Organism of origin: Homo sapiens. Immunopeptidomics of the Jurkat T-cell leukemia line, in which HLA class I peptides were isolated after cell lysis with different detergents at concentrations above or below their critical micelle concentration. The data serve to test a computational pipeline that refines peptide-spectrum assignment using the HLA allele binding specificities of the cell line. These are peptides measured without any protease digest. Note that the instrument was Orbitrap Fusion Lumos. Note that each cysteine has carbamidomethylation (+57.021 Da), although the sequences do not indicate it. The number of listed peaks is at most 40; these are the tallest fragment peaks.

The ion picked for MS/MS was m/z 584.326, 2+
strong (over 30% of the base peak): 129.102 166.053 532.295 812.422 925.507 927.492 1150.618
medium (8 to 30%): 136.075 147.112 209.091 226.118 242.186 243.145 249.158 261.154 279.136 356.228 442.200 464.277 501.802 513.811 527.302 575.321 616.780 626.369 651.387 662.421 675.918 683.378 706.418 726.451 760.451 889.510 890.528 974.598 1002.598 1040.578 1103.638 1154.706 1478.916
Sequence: NKIEKIYIM(+15.99) (confidence 99%)
Formula: C53H90N12O15S
Intensity explained: 44%
Bonds covered: 7 of 8
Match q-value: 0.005
Precursor neutral mass: 1166.637 Da
Fragment assignments: y(1) (166.05) | y(2) (279.14) | y(3) (442.20) | y(5) (683.38) | y(6) (812.42) | y(7) (925.51) | y(8)++ (527.30) | b(2) (243.15) | b(3) (356.23) | b(6) (726.45) | b(7) (889.51) | b(8) (1002.60) | b(8)++ (501.80) | b(2)-NH3 (226.12) | a(8) (974.60) | precursor-H2O++ (575.32) | internal KI (242.19) | imm. Y (136.08)